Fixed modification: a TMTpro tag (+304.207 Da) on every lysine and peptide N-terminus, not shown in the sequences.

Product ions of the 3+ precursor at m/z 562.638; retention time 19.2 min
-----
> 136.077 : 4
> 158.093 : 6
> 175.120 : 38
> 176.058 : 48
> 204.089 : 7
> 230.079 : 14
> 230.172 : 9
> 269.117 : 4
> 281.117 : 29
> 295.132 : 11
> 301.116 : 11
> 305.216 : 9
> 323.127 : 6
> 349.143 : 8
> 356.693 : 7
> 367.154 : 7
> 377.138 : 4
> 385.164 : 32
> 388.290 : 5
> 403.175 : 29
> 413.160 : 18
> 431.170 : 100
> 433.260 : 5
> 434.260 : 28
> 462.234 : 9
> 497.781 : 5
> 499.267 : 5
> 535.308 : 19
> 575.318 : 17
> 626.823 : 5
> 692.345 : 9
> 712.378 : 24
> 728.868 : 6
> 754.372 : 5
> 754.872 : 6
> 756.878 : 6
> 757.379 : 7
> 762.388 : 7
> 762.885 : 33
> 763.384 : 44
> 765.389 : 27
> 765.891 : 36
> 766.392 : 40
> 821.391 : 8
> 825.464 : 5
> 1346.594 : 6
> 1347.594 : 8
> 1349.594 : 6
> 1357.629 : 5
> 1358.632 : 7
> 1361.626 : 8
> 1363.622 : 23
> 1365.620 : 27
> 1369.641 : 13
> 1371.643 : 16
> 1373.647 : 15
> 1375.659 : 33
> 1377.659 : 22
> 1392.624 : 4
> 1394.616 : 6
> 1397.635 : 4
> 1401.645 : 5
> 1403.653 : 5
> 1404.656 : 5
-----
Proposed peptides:
1. EEEEEKER (90%)
Modified residues: only the fixed ones | Calculated mass: 1684.8765 Da | Backbone bonds with an ion: 4 of 7 | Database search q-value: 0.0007 | Neutral mass: 1684.892 Da
What each peak is:
-----
> 136.077 : 4 [?]
> 158.093 : 6 [y1-NH3]
> 175.120 : 38 [y1]
> 176.058 : 48 [?]
> 204.089 : 7 [?]
> 230.079 : 14 [?]
> 230.172 : 9 [?]
> 269.117 : 4 [?]
> 281.117 : 29 [?]
> 295.132 : 11 [?]
> 301.116 : 11 [?]
> 305.216 : 9 [tag ion]
> 323.127 : 6 [?]
> 349.143 : 8 [?]
> 356.693 : 7 [?]
> 367.154 : 7 [?]
> 377.138 : 4 [?]
> 385.164 : 32 [?]
> 388.290 : 5 [?]
> 403.175 : 29 [?]
> 413.160 : 18 [?]
> 431.170 : 100 [?]
> 433.260 : 5 [y4++]
> 434.260 : 28 [b1]
> 462.234 : 9 [?]
> 497.781 : 5 [y5++]
> 499.267 : 5 [?]
> 535.308 : 19 [a2]
> 575.318 : 17 [?]
> 626.823 : 5 [y7++]
> 692.345 : 9 [b3]
> 712.378 : 24 [?]
> 728.868 : 6 [?]
> 754.372 : 5 [?]
> 754.872 : 6 [?]
> 756.878 : 6 [?]
> 757.379 : 7 [?]
> 762.388 : 7 [?]
> 762.885 : 33 [?]
> 763.384 : 44 [?]
> 765.389 : 27 [?]
> 765.891 : 36 [?]
> 766.392 : 40 [?]
> 821.391 : 8 [b4]
> 825.464 : 5 [?]
> 1346.594 : 6 [?]
> 1347.594 : 8 [?]
> 1349.594 : 6 [?]
> 1357.629 : 5 [?]
> 1358.632 : 7 [?]
> 1361.626 : 8 [?]
> 1363.622 : 23 [?]
> 1365.620 : 27 [?]
> 1369.641 : 13 [?]
> 1371.643 : 16 [?]
> 1373.647 : 15 [?]
> 1375.659 : 33 [?]
> 1377.659 : 22 [?]
> 1392.624 : 4 [?]
> 1394.616 : 6 [?]
> 1397.635 : 4 [?]
> 1401.645 : 5 [?]
> 1403.653 : 5 [?]
> 1404.656 : 5 [?]
-----

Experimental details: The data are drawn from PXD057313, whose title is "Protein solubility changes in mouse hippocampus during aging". The sample was obtained from Mus musculus. The sample: run type: fraction series; material: hippocampus; fraction: 8. Protein cleavage by trypsin. Acquisition: HCD on Orbitrap Exploris 480.